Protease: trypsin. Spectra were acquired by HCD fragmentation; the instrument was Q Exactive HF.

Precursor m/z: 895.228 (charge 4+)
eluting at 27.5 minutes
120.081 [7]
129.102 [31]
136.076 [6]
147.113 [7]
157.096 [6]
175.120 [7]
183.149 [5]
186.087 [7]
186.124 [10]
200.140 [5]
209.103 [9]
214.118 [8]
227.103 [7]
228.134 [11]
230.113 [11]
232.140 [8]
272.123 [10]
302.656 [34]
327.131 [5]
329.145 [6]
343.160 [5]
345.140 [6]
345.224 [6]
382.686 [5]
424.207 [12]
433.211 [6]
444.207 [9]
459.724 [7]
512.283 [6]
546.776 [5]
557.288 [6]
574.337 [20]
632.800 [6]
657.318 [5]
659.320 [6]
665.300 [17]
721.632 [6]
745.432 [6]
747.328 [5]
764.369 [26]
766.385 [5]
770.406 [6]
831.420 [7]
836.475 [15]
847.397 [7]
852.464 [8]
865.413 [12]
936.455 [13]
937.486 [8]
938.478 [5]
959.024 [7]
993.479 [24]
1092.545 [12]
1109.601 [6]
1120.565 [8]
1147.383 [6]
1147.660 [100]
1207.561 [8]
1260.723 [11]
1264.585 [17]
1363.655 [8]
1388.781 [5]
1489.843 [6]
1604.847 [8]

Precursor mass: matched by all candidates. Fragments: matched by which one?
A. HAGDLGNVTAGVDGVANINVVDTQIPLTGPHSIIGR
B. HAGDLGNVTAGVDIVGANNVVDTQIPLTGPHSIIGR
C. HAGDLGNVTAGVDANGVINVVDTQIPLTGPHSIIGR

A: HAGDLGNVTAGVDGVANINVVDTQIPLTGPHSIIGR.

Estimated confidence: 99%
Labelled peaks:
129.102 → int GV-CO
157.096 → int GV
175.120 → y1
186.087 → int AN
186.124 → int NV-CO
209.103 → b2
214.118 → int NV
228.134 → y6+++
230.113 → int TQ
232.140 → y2
272.123 → int GVD
327.131 → int DTQ-H2O
329.145 → int GVDG
343.160 → int GDLG
345.140 → int DTQ
345.224 → y3
382.686 → b8++
424.207 → b9-H2O++
433.211 → b9++
444.207 → int VDTQ
459.724 → b10-H2O++
546.776 → b12++
574.337 → y11++
632.800 → b14++
665.300 → b7
745.432 → y14++
747.328 → b8-NH3
764.369 → b8
831.420 → b18++
836.475 → y8
847.397 → b9-H2O
852.464 → y16++
865.413 → b9
936.455 → b10
959.024 → y18++
993.479 → b11
1092.545 → b12
1147.660 → y11
1207.561 → b13
1260.723 → y12
1264.585 → b14
1363.655 → b15
1388.781 → y13
1489.843 → y14
1604.847 → y15